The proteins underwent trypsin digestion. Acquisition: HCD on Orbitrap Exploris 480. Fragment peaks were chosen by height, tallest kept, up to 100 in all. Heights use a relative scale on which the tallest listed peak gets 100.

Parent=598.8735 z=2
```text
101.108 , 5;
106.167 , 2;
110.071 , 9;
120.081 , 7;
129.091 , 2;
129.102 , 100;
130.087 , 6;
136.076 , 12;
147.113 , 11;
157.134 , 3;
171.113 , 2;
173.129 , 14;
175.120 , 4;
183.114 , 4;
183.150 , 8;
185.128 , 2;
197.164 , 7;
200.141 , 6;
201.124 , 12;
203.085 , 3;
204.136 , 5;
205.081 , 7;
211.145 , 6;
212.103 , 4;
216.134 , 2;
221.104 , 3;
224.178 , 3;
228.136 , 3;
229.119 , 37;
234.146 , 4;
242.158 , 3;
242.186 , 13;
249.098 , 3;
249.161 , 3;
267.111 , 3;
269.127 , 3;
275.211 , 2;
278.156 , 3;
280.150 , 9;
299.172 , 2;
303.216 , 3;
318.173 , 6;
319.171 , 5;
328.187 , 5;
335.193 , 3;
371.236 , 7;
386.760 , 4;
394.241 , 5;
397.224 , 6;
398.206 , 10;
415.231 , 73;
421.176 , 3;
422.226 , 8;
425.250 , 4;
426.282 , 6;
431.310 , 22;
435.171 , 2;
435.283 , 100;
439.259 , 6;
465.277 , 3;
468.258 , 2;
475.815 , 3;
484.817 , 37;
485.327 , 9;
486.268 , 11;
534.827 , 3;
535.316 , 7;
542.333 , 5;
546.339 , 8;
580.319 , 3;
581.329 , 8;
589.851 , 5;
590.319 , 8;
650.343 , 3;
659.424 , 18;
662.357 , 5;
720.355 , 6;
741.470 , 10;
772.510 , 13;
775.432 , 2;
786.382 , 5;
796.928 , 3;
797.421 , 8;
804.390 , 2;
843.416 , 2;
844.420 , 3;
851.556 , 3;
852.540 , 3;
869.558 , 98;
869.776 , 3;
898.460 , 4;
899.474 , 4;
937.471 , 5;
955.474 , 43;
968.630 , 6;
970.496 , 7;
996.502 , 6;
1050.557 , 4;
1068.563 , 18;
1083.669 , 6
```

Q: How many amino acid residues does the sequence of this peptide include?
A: 10 residues long.

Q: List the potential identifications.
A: IDVPLIDKRK
P(correct): 99%

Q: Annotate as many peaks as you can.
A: K immonium = 101.108, y1-H2O = 129.102, y1-NH3 = 130.087, y1 = 147.113, int PL-CO = 183.150, a2 = 201.124, int PL = 211.145, b2 = 229.119, y2 = 303.216, b3 = 328.187, y6^2 = 386.760, b4 = 425.250, y7-H2O^2 = 426.282, y3 = 431.310, y7^2 = 435.283, b8-NH3^2 = 439.259, y8-H2O^2 = 475.815, y8^2 = 484.817, y9^2 = 542.333, y4 = 546.339, y5 = 659.424, y6 = 772.510, y7-H2O = 851.556, y7-NH3 = 852.540, y7 = 869.558, y8 = 968.630, y9 = 1083.669
Probably mixed in: KIGTFDISTSK, 2+, precursor 598.83. Ions: y2 = 234.146, b2 = 242.186, y3 = 335.193, y4 = 422.226, y6 = 650.343, b6 = 662.357, y8 = 898.460, y9 = 955.474, b10 = 1050.557, y10 = 1068.563